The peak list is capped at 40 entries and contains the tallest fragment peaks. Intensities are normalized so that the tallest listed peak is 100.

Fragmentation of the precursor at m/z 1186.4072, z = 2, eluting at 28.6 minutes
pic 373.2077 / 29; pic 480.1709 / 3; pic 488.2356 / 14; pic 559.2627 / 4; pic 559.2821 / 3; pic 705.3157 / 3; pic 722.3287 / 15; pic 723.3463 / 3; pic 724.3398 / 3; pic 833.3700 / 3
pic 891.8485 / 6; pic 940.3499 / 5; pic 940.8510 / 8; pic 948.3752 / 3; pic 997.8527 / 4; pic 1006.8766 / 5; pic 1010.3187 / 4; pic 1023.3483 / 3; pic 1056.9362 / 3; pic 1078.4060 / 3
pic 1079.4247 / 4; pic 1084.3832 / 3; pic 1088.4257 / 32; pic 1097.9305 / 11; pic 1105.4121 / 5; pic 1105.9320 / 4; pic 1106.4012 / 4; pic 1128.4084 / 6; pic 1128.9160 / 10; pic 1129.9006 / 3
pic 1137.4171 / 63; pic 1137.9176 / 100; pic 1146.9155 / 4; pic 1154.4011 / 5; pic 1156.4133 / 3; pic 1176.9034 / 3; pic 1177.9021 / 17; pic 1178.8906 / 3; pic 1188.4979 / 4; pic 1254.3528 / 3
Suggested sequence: M[Oxidation]DDDS[Phospho]YSHHS[Phospho]GLEYADPEK, very low, 30% or M[Oxidation]DDDSYS[Phospho]HHS[Phospho]GLEYADPEK, very low, 30% or M[Oxidation]DDDSY[Phospho]SHHS[Phospho]GLEYADPEK, very low, 15% or something else, very low, 25%
Same sequence; the site is what is uncertain.
Measured neutral mass: 2370.800 Da
Fragment ions for the first candidate: 373.2077 -> y3 | 488.2356 -> y4 | 559.2627 -> y5 | 705.3157 -> y6-NH3 | 722.3287 -> y6 | 833.3700 -> y7-H2O | 940.3499 -> y15^2 | 940.8510 -> y15^2 13C | 997.8527 -> y16^2 | 1137.4171 -> prec-H3PO4^2 | 1137.9176 -> prec-H3PO4^2 13C | 1154.4011 -> prec-CH4SO^2 | 1177.9021 -> prec-NH3^2 | 1188.4979 -> y10

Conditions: The sample under study is from Homo sapiens. Proteins were proteolysed with trypsin. The spectra were recorded on autoflex.